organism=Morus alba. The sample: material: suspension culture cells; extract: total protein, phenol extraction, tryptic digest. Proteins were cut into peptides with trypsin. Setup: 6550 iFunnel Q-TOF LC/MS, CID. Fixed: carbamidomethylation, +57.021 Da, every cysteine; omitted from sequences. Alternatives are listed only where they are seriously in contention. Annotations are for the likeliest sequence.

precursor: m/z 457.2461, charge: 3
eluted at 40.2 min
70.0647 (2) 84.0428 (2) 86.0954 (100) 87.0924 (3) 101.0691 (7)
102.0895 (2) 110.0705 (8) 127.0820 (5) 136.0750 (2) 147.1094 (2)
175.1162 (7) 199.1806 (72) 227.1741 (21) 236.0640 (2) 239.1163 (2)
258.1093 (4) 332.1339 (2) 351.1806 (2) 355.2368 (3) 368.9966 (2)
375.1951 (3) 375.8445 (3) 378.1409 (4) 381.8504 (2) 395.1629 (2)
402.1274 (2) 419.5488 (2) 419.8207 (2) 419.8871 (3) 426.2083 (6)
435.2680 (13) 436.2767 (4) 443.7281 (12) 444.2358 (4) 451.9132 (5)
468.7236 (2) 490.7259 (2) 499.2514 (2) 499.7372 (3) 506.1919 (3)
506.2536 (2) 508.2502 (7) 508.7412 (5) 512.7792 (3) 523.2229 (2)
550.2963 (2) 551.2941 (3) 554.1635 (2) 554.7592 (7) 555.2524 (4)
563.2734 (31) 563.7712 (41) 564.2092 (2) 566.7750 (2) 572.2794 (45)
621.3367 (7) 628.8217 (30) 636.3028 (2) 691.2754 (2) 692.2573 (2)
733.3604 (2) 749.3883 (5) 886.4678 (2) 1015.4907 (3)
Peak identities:
- 175.1162: y1 +R
- 435.2680: y3 +FL
- 550.2963: y4 +D
- 443.7281: y7++ +HQA
- 1015.4907: y8 +E
- 508.2502: y8++
- 572.2794: y9++ +Q
- 628.8217: y10++ +I
- 419.5488: y10+++
- 227.1741: b2 +LI
- 355.2368: b3 +Q
- 621.3367: b5 +EH
- 749.3883: b6 +Q
- 375.1951: b6++
- 499.2514: y8-H2O++
- 499.7372: y8-NH3++
- 563.2734: y9-H2O++
- 563.7712: y9-NH3++
- 199.1806: a2
- 258.1093: internal QE
- 395.1629: internal QEH
- 523.2229: internal QEHQ
- 84.0428: imm E-H2O
- 86.0954: imm L/I
- 101.0691: imm Q
- 110.0705: imm H
- 419.8871: y10+++ iso1
Possible peptides:
- LIQEHQADFLR: confident
Molecular formula: C61H96N18O18 | Theoretical neutral mass: 1368.7150 Da | Matched intensity: 81% | Observed mass: 1368.716 Da